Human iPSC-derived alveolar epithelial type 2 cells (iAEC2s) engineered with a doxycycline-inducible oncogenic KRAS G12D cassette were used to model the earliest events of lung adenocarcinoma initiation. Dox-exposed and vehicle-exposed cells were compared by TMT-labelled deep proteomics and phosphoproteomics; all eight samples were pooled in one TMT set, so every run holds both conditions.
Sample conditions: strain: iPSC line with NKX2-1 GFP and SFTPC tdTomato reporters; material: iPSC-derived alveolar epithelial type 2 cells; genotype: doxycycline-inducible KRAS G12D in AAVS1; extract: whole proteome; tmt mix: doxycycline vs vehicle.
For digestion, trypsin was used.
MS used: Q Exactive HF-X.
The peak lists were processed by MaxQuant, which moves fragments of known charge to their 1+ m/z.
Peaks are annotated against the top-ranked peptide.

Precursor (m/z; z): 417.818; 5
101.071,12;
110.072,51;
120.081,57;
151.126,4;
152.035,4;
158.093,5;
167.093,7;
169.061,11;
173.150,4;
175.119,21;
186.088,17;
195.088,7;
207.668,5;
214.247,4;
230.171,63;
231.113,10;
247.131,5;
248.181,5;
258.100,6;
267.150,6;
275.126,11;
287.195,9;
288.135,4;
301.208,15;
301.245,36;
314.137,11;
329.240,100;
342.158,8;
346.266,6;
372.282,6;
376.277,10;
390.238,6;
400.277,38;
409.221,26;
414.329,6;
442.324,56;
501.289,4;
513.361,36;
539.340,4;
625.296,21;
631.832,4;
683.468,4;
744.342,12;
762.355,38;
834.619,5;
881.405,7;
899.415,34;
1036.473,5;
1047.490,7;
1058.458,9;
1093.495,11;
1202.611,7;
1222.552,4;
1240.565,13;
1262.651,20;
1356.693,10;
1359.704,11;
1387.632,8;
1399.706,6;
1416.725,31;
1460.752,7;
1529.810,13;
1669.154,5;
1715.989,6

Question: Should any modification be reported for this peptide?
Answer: Yes, specifically a TMT 6/10/11-plex tag on the N-terminus.

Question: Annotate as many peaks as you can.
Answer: 175.119 (y1); 409.221 (y3); 625.296 (y5); 762.355 (y6); 899.415 (y7); 1036.473 (y8); 1093.495 (y9); 1240.565 (y10); 1387.632 (y11); 329.240 (b1); 442.324 (b2); 513.361 (b3); 158.093 (y1-NH3); 744.342 (y6-H2O); 881.405 (y7-H2O); 1222.552 (y10-H2O); 301.245 (a1); 414.329 (a2); 167.093 (internal GH-CO); 186.088 (internal GQ); 195.088 (internal GH); 247.131 (internal HH-CO); 275.126 (internal HH); 342.158 (internal FGH); 101.071 (imm Q); 110.072 (imm H); 120.081 (imm F); 230.171 (whole tag)

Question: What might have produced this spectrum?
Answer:
1) (tmt)-VIAGQFFGHHHTDSFR | almost certain

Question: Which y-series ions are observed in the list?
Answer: y1, y3, y5, y6, y7, y8, y9, y10 and y11.